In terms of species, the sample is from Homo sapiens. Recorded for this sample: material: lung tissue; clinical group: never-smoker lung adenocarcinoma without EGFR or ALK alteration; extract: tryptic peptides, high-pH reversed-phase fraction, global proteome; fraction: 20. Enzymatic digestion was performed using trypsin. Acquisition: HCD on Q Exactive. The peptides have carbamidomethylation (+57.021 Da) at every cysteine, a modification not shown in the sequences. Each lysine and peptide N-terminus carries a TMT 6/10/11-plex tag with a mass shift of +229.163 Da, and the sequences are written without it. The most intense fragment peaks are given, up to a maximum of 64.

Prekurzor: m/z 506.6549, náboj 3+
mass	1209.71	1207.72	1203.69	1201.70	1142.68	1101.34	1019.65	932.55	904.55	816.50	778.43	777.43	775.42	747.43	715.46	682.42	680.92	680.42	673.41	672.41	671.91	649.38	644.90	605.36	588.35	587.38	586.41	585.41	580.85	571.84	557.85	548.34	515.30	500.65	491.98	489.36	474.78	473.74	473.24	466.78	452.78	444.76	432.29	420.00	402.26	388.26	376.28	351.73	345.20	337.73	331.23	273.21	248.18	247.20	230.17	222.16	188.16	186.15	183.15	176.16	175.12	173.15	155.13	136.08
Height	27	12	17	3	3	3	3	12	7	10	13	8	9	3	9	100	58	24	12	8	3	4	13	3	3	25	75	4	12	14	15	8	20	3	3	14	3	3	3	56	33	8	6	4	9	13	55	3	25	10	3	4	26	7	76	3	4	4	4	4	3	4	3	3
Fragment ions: 376.28 is y1; 489.36 is y2; 586.41 is y3; 715.46 is y4; 816.50 is y5; 587.38 is y6 2+; 345.20 is b1; 351.73 is b2 2+; 402.26 is b3 2+; 932.55 is b4; 466.78 is b4 2+; 515.30 is b5 2+; 1142.68 is b6; 571.84 is b6 2+; 904.55 is a4; 500.65 is precursor-H2O 3+; 588.35 is int. KTE; 230.17 is cleaved tag
Rank 1: DKTEPIK, probability 99%
Mods: only the fixed ones
Formula: C60[13C]12H123N12[15N]3O19
Monoisotopic mass: 1516.9433 Da
Precursor error: -0.3 ppm
Backbone bonds with an ion: 6 of 6
Protein match: Lipoamide acyltransferase component of branched-chain alpha-keto acid dehydrogenase complex, mitochondrial (DBT, P11182)
Residues: 251-257
Protein's organism: Homo sapiens
Residues the ladder does not order: none